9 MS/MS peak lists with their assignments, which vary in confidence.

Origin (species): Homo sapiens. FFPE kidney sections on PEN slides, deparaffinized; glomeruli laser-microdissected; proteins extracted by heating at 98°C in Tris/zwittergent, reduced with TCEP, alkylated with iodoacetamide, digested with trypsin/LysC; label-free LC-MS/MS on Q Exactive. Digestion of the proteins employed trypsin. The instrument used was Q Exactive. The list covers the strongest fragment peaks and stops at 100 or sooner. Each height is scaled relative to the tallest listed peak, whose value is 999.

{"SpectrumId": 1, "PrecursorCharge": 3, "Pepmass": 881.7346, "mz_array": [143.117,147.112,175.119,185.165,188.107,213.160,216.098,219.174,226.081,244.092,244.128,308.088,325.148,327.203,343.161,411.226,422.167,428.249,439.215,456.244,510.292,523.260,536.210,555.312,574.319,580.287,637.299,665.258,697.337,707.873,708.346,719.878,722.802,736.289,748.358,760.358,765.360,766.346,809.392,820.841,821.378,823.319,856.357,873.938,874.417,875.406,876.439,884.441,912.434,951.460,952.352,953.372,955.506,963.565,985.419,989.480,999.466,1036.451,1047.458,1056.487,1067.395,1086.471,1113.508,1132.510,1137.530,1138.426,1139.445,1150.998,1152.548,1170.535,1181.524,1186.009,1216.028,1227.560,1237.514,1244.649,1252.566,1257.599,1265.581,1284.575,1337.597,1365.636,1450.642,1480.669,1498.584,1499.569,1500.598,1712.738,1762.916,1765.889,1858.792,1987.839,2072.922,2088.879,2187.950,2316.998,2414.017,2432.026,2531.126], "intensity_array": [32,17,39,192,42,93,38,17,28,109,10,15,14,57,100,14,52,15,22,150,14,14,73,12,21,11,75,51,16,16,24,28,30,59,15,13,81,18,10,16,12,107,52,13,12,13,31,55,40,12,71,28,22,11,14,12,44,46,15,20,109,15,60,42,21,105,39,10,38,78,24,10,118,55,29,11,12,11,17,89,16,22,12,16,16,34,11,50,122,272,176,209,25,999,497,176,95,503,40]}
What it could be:
1. LVNEVTEFAK[Methyl]TC[Carbamidomethyl]VADESAENC[Carbamidomethyl]DK [0.90]
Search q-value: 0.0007 | Organism: Homo sapiens
Explained peaks:
| m/z | ion |
|---|---|
| 147.112 | y1 |
| 422.167 | y3 |
| 536.210 | y4 |
| 665.258 | y5 |
| 736.289 | y6 |
| 823.319 | y7 |
| 952.352 | y8 |
| 1067.395 | y9 |
| 1138.426 | y10 |
| 1237.514 | y11 |
| 1498.584 | y13 |
| 820.841 | y14++ |
| 856.357 | y15++ |
| 1858.792 | y16 |
| 1987.839 | y17 |
| 2088.879 | y18 |
| 2187.950 | y19 |
| 2316.998 | y20 |
| 1216.028 | y21++ |
| 1265.581 | y22++ |
| 213.160 | b2 |
| 327.203 | b3 |
| 456.244 | b4 |
| 555.312 | b5 |
| 244.128 | y2-H2O |
| 985.419 | y17-H2O++ |
| 1036.451 | y18-NH3++ |
| 2414.017 | y21-NH3 |
| 439.215 | b4-NH3 |
| 185.165 | a2 |
| 428.249 | a4 |
| 216.098 | int NE-CO |
| 226.081 | int NE-H2O |
| 244.092 | int NE |
| 325.148 | int VNE-H2O |
| 343.161 | int VNE |

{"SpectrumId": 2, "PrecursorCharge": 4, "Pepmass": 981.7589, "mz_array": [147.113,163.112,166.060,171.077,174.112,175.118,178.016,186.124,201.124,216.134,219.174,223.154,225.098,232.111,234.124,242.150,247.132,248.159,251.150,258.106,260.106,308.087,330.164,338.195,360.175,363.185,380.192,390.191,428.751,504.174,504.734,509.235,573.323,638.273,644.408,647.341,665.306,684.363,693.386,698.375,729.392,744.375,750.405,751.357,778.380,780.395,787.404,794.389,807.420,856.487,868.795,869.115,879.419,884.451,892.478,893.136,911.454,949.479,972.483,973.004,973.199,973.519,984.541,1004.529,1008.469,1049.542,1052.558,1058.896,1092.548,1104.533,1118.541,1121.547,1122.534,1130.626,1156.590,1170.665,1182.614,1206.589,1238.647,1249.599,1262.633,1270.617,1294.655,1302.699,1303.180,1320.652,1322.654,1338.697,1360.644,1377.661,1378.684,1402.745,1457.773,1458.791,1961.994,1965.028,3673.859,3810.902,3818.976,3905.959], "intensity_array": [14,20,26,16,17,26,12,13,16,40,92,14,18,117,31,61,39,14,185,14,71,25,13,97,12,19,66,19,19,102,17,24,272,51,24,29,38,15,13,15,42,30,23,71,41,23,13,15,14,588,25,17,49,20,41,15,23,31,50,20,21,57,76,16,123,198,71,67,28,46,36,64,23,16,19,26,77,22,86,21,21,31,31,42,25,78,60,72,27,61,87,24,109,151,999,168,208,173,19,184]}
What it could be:
1. LHEEEIQELQAQIQ[Deamidated]EQHVQIDVDVSKPDLTAALR [0.35]
2. LHEEEIQELQAQIQEQ[Deamidated]HVQIDVDVSKPDLTAALR [0.35]
3. LHEEEIQELQAQIQEQHVQ[Deamidated]IDVDVSKPDLTAALR [0.20]
Organism: Homo sapiens
Explained peaks (best match):
| m/z | ion |
|---|---|
| 175.118 | y1 |
| 644.408 | y6 |
| 856.487 | y8 |
| 428.751 | y8++ |
| 1170.665 | y11 |
| 750.405 | y14++ |
| 1238.647 | y22++ |
| 1302.699 | y23++ |
| 868.795 | y23+++ |
| 892.478 | y24+++ |
| 1458.791 | y26++ |
| 3673.859 | y32 |
| 3810.902 | y33 |
| 251.150 | b2 |
| 380.192 | b3 |
| 509.235 | b4 |
| 638.273 | b5 |
| 751.357 | b6 |
| 879.419 | b7 |
| 1008.469 | b8 |
| 504.734 | b8++ |
| 1121.547 | b9 |
| 1249.599 | b10 |
| 1320.652 | b11 |
| 1092.548 | b18++ |
| 1270.617 | b21++ |
| 1377.661 | b23++ |
| 1104.533 | b9-NH3 |
| 223.154 | a2 |
| 330.164 | int DLT |

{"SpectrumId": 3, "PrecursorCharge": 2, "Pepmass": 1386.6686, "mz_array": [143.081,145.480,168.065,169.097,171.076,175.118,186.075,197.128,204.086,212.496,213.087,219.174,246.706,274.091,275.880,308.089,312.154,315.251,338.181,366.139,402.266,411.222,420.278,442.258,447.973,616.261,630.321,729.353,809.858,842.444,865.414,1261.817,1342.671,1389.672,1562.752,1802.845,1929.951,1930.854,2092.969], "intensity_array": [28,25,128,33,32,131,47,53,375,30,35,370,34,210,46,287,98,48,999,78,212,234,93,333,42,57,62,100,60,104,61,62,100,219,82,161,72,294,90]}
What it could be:
1. VPVDPATYGQFYGGDSYIILYN[Deamidated]YR [0.90]
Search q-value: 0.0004
Explained peaks:
| m/z | ion |
|---|---|
| 175.118 | y1 |
| 338.181 | y2 |
| 616.261 | y4 |
| 729.353 | y5 |
| 842.444 | y6 |
| 2092.969 | y17 |
| 197.128 | b2 |
| 411.222 | b4 |
| 1930.854 | b18 |
| 312.154 | int PVD |

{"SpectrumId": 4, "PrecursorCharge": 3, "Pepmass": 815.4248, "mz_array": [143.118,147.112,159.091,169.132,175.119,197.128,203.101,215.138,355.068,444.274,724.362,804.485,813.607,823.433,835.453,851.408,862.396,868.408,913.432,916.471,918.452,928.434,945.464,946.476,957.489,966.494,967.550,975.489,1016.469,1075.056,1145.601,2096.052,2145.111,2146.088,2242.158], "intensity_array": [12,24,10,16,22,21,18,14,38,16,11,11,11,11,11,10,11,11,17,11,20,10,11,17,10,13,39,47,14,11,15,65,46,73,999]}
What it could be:
1. TTPPVLDSDGSFFLYSK[Methyl]LTVDK [0.30]
2. TTPPVLDSDGSFFLYSKLTVD[Methyl]K [0.10]
Explained peaks (best match):
| m/z | ion |
|---|---|
| 147.112 | y1 |
| 804.485 | y7 |
| 967.550 | y8 |
| 918.452 | y16++ |
| 2145.111 | y19 |
| 2242.158 | y20 |
| 203.101 | b2 |
| 966.494 | y17-NH3++ |
| 169.132 | int PV-CO |
| 197.128 | int PV |
| 215.138 | int LT |

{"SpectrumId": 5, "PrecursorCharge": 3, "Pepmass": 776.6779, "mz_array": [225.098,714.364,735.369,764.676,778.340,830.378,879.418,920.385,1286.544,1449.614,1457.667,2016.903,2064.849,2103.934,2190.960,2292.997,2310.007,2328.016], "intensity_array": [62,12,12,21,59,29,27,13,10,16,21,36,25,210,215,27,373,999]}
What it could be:
1. HSSGGGSR[Methyl]GGSSSGGGYGSGGGGSSSVK [0.30]
Explained peaks:
| m/z | ion |
|---|---|
| 735.369 | y9 |
| 879.418 | y11 |
| 2016.903 | y25 |
| 2103.934 | y26 |
| 2190.960 | y27 |
| 225.098 | b2 |
| 1286.544 | b16 |
| 1449.614 | b17 |
| 2064.849 | b26-H2O |
| 2328.016 | precursor |

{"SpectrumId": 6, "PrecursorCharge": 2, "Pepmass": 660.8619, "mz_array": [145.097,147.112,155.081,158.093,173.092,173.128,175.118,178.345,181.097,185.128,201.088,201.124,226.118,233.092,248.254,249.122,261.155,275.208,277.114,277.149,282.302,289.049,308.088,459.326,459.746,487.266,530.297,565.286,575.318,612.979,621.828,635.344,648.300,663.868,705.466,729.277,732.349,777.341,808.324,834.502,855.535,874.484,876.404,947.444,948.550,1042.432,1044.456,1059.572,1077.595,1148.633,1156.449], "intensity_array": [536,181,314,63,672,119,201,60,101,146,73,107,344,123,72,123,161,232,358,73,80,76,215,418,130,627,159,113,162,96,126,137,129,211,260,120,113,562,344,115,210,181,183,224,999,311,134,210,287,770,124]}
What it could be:
1. ATAENEFVALKK [0.80]
2. TAAENEFVALKK [0.10]
Explained peaks (best match):
| m/z | ion |
|---|---|
| 147.112 | y1 |
| 275.208 | y2 |
| 459.326 | y4 |
| 705.466 | y6 |
| 834.502 | y7 |
| 948.550 | y8 |
| 1077.595 | y9 |
| 1148.633 | y10 |
| 173.092 | b2 |
| 1059.572 | y9-H2O |
| 530.297 | y9-H2O++ |
| 155.081 | b2-H2O |
| 226.118 | b3-H2O |
| 145.097 | a2 |
| 185.128 | int AL |
| 201.088 | int AE |

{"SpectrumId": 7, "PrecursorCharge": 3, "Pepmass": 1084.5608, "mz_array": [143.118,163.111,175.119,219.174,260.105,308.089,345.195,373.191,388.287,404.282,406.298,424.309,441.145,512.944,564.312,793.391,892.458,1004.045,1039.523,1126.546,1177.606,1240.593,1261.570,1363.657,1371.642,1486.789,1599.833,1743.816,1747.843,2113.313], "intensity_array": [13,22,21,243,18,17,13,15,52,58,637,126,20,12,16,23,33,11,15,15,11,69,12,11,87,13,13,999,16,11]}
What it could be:
1. VLKQVHPDTGISSKAM[Oxidation]GIMNSFVNDIFER with an M+2 precursor [0.55]
2. VLKQVHP[Oxidation]DTGISSKAMGIMNSFVNDIFER with an M+2 precursor [0.30]
Explained peaks (best match):
| m/z | ion |
|---|---|
| 175.119 | y1 |
| 564.312 | y4 |
| 793.391 | y6 |
| 892.458 | y7 |
| 1039.523 | y8 |
| 1126.546 | y9 |
| 1240.593 | y10 |
| 1371.642 | y11 |

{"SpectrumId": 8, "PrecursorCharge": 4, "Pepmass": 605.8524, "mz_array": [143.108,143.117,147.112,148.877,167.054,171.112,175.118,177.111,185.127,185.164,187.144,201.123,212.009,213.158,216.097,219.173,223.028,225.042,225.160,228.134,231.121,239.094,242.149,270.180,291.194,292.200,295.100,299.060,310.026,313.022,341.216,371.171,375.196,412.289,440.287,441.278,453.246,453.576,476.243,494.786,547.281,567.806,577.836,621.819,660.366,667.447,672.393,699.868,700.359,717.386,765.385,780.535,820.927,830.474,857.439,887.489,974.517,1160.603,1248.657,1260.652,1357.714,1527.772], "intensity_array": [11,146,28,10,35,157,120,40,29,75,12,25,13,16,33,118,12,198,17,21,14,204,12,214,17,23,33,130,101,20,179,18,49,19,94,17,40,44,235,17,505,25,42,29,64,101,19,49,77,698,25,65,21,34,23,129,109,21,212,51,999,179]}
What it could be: none found

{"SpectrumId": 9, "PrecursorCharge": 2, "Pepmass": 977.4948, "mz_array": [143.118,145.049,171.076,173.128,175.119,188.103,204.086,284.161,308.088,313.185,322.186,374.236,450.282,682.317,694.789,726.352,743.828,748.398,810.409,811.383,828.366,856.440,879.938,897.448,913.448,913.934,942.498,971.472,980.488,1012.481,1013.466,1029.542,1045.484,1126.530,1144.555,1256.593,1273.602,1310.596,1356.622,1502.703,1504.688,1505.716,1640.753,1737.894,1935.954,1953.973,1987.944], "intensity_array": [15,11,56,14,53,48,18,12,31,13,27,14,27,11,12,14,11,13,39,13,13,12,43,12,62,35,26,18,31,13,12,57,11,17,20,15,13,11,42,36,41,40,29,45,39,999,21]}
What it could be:
1. TDLEK[Methyl]DIISDTSGDFRK [0.25]
2. TDLEKD[Methyl]IISDTSGDFRK [0.05]
Explained peaks (best match):
| m/z | ion |
|---|---|
| 450.282 | y3 |
| 810.409 | y7 |
| 1012.481 | y9 |
| 748.398 | y13++ |
| 1737.894 | y15 |
| 942.498 | b8 |
| 1029.542 | b9 |
| 1144.555 | b10 |
| 1504.688 | b14 |
| 1953.973 | precursor |